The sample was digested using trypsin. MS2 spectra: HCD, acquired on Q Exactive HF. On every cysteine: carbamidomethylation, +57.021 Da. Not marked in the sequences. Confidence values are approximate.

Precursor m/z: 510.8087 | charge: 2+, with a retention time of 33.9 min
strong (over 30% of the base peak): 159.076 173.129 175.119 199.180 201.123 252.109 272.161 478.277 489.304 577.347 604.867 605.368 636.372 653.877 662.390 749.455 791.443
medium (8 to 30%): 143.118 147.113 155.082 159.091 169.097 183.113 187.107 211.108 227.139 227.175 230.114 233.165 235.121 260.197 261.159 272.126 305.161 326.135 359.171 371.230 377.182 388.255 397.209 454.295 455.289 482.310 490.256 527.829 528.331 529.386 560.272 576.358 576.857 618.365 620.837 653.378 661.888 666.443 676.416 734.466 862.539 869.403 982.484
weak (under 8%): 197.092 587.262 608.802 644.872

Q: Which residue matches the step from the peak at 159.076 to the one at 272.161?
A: Difference 113.085, in line with leucine or isoleucine (L/I) (residue mass 113.084).

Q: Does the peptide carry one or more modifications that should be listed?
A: None to report.

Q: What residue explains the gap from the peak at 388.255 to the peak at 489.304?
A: The interval measures 101.049 and matches threonine (T), residue mass 101.048.

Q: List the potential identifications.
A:
  SALLFTQIK (99%)

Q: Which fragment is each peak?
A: y1 at 147.113 | b2 at 159.076 | y2 at 260.197 | b3 at 272.161 | int. FTQ-H2O at 359.171 | y3-NH3 at 371.230 | int. FTQ at 377.182 | y3 at 388.255 | y4 at 489.304 | y5-H2O at 618.365 | y5 at 636.372 | y6 at 749.455 | y7 at 862.539

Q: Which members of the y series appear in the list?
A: y1, y2, y3, y4, y5, y6 and y7.

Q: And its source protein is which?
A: GDSL esterase/lipase At5g14450 (At5g14450, Q9LY84), residues 152 to 160; the same sequence is also encoded elsewhere (other genes: 2).

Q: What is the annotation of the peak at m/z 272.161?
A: m/z 272.161 is b3: the first 3 residues (SAL), charge 1+.